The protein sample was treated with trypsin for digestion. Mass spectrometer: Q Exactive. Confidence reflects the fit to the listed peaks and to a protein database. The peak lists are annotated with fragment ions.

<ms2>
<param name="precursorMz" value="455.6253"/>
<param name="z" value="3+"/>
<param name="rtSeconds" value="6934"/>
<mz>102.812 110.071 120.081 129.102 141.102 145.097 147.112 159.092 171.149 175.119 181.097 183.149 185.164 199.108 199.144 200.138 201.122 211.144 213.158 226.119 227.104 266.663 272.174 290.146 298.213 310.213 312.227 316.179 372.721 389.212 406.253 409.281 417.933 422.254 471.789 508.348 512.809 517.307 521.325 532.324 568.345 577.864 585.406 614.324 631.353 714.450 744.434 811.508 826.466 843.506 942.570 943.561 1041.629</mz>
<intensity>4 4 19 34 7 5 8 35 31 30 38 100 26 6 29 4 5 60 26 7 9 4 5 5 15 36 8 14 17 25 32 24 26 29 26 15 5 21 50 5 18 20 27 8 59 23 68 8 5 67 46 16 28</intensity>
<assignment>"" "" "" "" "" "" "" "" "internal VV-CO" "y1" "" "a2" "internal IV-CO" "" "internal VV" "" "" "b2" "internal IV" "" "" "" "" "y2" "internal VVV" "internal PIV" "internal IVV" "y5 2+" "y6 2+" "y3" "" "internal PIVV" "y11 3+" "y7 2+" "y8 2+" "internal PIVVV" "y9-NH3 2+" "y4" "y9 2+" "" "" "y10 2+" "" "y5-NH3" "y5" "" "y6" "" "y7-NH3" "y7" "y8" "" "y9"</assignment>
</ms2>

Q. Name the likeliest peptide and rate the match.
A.
  LPIVVVINKVDR (99%)